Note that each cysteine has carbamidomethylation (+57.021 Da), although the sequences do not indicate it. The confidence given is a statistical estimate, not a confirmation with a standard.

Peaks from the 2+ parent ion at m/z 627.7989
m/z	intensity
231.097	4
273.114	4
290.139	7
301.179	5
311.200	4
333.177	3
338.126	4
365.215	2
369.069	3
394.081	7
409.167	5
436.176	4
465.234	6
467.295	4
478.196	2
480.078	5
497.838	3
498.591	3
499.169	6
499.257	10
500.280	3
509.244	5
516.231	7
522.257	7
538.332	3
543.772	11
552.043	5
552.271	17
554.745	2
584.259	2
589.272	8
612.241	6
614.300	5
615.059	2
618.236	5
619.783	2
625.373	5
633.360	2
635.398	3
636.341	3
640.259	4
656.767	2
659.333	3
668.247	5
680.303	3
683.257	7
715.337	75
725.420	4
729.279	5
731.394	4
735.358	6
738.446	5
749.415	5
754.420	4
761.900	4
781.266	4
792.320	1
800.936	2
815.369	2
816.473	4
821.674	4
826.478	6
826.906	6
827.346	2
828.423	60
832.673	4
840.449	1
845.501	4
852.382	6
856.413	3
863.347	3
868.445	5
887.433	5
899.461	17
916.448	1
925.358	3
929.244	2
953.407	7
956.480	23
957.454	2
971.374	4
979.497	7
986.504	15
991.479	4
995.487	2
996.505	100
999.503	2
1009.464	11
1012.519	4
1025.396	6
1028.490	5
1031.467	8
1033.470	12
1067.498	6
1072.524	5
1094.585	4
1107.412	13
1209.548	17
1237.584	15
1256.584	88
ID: EEPAIYVYDR
Estimated confidence: confident, 99%
PTMs: none; Explained intensity: 37%; Backbone bonds with an ion: 6 of 9; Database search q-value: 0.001; Protein match: ATPase AAA-type core domain-containing protein (PDIGIT_LOCUS15033, A0A9W4UWV2); Position in protein: 168-177; Precursor neutral mass: 1253.583 Da; Residues the ladder does not order: V7-Y8, D9-R10
Peak annotations: {"231.097": "a2", "273.114": "y2-NH3", "290.139": "y2", "409.167": "b4-H2O", "436.176": "y3-NH3", "522.257": "b5-H2O", "552.271": "y4", "715.337": "y5", "828.423": "y6", "899.461": "y7", "979.497": "y8-NH3", "996.505": "y8"}

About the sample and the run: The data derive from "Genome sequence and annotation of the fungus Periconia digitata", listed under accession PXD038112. Taxonomy: Periconia digitata. Experimental condition: strain: Y3 (CNCM I-4278); material: mycelium. Proteins were subjected to digestion with trypsin. Source instrument: timsTOF Pro.